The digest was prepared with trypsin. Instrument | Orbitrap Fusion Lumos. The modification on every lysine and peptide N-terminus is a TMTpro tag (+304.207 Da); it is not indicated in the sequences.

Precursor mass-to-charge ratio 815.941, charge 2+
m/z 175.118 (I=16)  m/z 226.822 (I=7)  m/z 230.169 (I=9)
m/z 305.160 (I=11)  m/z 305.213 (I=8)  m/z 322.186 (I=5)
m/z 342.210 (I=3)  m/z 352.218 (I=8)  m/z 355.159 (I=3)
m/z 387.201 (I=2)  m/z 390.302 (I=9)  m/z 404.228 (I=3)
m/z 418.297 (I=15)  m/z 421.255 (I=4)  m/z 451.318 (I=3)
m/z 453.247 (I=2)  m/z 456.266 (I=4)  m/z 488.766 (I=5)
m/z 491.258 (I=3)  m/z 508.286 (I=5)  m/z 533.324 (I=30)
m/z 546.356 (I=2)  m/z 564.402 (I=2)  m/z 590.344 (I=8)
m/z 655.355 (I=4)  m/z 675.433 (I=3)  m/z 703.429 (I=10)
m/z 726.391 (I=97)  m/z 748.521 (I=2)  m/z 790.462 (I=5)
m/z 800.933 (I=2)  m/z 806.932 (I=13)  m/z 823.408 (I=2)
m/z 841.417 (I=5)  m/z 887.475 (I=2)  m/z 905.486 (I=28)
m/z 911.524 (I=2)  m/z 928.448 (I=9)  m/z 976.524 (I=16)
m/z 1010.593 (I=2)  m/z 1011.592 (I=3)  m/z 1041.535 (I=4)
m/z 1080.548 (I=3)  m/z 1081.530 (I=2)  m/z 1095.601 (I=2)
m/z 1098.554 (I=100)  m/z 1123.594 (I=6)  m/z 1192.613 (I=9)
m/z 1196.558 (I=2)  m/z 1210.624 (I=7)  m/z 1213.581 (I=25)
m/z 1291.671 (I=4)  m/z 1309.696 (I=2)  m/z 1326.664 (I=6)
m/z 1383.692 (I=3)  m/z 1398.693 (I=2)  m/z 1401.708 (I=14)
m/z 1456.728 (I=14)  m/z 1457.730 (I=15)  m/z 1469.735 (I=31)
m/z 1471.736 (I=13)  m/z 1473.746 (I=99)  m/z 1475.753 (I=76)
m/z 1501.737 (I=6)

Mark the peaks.
y1 175.118
y2 322.186
y3 421.255
y4 508.286
y5 655.355
y6 726.391
y7 841.417
y8 928.448
y9 1041.535
y10 1098.554
y11 1213.581
b1 418.297
b2 533.324
b3 590.344
b4 703.429
b5 790.462
b6 905.486
b7 976.524
b8 1123.594
b9 1210.624
b10 1309.696
y2-NH3 305.160
y3-NH3 404.228
y4-NH3 491.258
y7-H2O 823.408
y10-H2O 1080.548
y10-NH3 1081.530
y11-NH3 1196.558
b6-H2O 887.475
b9-H2O 1192.613
b10-H2O 1291.671
a1 390.302
a4 675.433
a8 1095.601
p-H2O++ 806.932
cleaved tag 305.213

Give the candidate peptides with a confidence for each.
LDGLSDAFSVFR
Certainty: 99%
Likely interfering peptide: AIGHVEVPQEAFLAILK, charge 3, m/z 815.16; its peaks: y1 451.318, b3 546.356, y2 564.402, y4 748.521, b6 911.524, b7 1010.593